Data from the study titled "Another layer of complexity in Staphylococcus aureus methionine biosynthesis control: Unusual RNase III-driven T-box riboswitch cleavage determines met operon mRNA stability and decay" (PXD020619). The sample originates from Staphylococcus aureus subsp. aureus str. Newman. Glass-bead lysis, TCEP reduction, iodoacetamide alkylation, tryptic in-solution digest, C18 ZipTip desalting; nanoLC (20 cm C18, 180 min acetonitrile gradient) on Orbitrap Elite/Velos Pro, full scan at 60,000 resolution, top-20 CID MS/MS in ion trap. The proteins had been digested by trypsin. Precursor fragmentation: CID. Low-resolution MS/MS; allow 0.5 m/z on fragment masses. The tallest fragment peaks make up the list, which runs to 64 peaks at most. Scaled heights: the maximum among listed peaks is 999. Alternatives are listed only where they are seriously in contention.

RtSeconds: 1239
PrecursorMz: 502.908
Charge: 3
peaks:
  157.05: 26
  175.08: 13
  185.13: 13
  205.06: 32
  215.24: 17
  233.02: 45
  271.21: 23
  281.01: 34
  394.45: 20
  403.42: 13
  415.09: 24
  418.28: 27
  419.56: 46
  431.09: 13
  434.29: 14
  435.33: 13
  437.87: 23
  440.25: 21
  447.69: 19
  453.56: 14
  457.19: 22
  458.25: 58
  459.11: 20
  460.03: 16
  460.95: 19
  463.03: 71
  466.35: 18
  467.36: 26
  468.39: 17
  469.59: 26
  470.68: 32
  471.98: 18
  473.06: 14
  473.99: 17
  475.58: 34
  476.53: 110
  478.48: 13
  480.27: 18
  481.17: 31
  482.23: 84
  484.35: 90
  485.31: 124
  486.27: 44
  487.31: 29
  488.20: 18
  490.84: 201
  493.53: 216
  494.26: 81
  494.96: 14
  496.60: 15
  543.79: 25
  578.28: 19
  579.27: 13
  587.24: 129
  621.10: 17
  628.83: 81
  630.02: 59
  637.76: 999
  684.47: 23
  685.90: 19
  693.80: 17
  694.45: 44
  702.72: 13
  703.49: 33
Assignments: 494.26 (y4); 418.28 (y7(2+)); 543.79 (y9(2+)); 587.24 (y10(2+)); 637.76 (y11(2+)); 703.49 (y12(2+)); 233.02 (b2); 205.06 (a2)
Ranking: {"TMTSDK(+8.01)PEDNQPK(+8.01)": "99%"}
Calculated mass: 1505.7003 Da | Backbone bonds with an ion: 6 of 12 | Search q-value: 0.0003 | Taxon: Staphylococcus aureus | Measured neutral mass: 1505.702 Da | Stretches of unproven order: D5-K6, P7-D9, N10-K13